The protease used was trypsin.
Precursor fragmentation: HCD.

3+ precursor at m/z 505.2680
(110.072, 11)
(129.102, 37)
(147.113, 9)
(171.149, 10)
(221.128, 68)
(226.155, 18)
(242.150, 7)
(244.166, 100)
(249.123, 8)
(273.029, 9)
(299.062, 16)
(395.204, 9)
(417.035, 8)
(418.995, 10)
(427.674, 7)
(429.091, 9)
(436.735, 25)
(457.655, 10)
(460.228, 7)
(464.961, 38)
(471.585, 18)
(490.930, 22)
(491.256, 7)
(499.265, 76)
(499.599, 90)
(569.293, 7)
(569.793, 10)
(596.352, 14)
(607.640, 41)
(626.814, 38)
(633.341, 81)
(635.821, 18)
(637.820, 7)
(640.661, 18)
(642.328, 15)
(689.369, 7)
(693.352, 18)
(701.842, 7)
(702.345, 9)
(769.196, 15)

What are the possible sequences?
TFKQHFESKHPK, 0.99

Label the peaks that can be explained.
- y1, 147.113
- y2, 244.166
- y5, 596.352
- y7++, 436.735
- y9++, 569.293
- y10++, 633.341
- y11+++, 471.585
- b2, 249.123
- b6++, 395.204
- b10++, 635.821
- y1-H2O, 129.102
- y2-H2O, 226.155
- b10-H2O++, 626.814
- a2, 221.128
- p-H2O+++, 499.265
- imm. H, 110.072
- p-H2O+++ M+1, 499.599
- y9++ M+1, 569.793